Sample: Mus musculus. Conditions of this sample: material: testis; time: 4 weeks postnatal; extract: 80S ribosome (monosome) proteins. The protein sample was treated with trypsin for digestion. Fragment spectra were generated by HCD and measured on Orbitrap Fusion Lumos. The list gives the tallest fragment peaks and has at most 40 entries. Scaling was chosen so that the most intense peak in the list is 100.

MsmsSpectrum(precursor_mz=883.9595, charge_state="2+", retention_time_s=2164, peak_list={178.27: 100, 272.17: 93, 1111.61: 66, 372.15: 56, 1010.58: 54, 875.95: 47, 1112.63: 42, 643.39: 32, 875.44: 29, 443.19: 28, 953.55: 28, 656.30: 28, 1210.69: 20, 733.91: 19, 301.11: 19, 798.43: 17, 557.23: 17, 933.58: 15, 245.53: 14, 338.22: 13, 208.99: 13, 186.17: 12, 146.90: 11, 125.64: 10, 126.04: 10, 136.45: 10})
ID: (carb)-GAEAANVTGPGGVPVKGSR (confidence 0.85); alternatively something else (confidence 0.15)
Mods: carbamylation on the N-terminus | Monoisotopic mass: 1765.9071 Da | Error: -1.5 ppm | Intensity explained: 57% | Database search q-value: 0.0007 | Protein match: Y box protein 2 (Ybx2, B2RUF0) | Residues: 155-173 | Taxon: Mus musculus | Precursor neutral mass: 1765.904 Da | Order taken from the database: G1-A2, P10-V13, P14-R19
Annotated peaks: 643.39 -> y6, 953.55 -> y10, 1010.58 -> y11, 1111.61 -> y12, 1210.69 -> y13, 733.91 -> y16++, 798.43 -> y17++, 301.11 -> b3, 372.15 -> b4, 443.19 -> b5, 557.23 -> b6, 656.30 -> b7, 875.44 -> prec-NH3++, 875.95 -> prec-NH3++ isotope